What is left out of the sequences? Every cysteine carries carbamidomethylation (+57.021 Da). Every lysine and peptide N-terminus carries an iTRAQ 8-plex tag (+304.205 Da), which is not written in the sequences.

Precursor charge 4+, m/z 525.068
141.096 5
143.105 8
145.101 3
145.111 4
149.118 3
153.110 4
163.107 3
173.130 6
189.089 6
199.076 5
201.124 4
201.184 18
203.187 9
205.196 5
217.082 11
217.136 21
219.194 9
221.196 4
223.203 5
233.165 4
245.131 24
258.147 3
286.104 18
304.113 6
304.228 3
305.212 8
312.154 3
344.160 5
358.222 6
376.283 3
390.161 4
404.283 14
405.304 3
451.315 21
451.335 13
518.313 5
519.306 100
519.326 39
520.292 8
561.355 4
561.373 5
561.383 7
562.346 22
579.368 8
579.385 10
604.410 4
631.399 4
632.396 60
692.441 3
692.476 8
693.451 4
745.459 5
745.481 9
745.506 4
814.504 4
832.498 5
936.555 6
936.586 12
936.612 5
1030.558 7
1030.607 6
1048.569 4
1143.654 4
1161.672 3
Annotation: b2 at 519.306, b3 at 632.396, PF internal at 245.131, y2-NH3 at 562.346, y1 at 451.315, PF-CO internal at 217.136, SES-H2O internal at 286.104, b1 at 404.283, y5 at 936.586, SE internal at 217.082, y2 at 579.385, b4 at 745.481, intact tag at 305.212, b7-H2O at 1030.558, SES internal at 304.113, SE-CO internal at 189.089, LS-CO internal at 173.130, b5 at 832.498, LS internal at 201.124, b8-H2O at 1143.654, b5-H2O at 814.504, b7 at 1048.569, b8 at 1161.672, a1 at 376.283
Hits:
  VDILSESLPFIQK [confident]
Monoisotopic mass: 2096.2343 Da
Explained intensity: 60%
Bonds covered: 9 of 12
Neutral mass: 2096.243 Da

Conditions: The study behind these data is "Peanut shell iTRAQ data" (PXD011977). Biological source: Arachis hypogaea. Conditions of this sample: run type: fraction series; material: shell; extract: high-pH reversed-phase peptide fraction; itraq channels: mixed treatment conditions. The peptides come from proteins digested with trypsin. Acquisition was done on TripleTOF 5600.